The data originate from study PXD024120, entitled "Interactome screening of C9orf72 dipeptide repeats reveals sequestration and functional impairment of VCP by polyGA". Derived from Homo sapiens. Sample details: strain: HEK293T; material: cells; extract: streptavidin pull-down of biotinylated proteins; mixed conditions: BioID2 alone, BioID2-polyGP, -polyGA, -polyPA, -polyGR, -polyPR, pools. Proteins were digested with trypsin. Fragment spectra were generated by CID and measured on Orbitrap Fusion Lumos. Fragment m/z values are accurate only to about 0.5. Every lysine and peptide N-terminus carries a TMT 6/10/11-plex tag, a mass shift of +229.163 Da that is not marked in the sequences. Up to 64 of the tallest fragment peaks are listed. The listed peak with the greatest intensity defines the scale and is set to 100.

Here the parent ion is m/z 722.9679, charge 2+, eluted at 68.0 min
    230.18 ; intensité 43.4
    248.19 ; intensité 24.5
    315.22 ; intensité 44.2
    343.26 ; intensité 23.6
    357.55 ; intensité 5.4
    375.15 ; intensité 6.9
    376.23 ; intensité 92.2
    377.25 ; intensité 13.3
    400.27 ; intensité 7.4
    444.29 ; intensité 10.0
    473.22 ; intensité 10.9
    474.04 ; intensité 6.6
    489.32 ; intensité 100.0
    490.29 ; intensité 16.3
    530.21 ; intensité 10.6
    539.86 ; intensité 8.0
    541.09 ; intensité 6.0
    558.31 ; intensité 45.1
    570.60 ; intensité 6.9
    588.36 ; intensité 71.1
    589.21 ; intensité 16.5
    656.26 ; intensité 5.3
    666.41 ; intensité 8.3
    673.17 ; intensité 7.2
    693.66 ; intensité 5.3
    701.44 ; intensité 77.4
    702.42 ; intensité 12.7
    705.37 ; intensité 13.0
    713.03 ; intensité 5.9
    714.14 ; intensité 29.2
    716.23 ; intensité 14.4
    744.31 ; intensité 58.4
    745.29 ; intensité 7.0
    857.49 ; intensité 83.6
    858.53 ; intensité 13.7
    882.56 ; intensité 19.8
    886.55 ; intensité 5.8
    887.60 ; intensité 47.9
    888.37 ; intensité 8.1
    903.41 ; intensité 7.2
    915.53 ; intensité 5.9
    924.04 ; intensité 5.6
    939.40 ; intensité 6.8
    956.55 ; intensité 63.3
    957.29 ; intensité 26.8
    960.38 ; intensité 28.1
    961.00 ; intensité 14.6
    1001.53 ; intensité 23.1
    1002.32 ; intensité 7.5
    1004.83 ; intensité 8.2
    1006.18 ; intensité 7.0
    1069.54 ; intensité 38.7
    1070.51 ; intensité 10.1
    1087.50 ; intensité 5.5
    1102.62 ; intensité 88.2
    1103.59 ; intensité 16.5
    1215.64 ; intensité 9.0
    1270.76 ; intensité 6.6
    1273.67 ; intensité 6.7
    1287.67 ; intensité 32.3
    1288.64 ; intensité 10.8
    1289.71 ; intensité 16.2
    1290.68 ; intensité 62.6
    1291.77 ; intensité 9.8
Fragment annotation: {"y1 +K": 376.23, "y2 +L": 489.32, "y3 +V": 588.36, "y4 +L": 701.44, "y5 +W": 887.60, "y6 +N": 1001.53, "y7 +T": 1102.62, "b1 +I": 343.26, "b2 +T": 444.29, "b3 +N": 558.31, "b4 +W": 744.31, "b5 +L": 857.49, "b6 +V": 956.55, "b7 +L": 1069.54, "b6-NH3": 939.40, "a1": 315.22, "a3": 530.21, "precursor-H2O++": 714.14, "y1 M+1": 377.25, "y2 M+1": 490.29, "y3 M+1": 589.21, "y4 M+1": 702.42, "b4 M+1": 745.29, "b5 M+1": 858.53, "b7 M+1": 1070.51, "y7 M+1": 1103.59}
Best hit: ITNWLVLK (high)
Mods: only the fixed ones
Matched intensity: 68%
Bond coverage: 7 of 7
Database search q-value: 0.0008
Taxon: Homo sapiens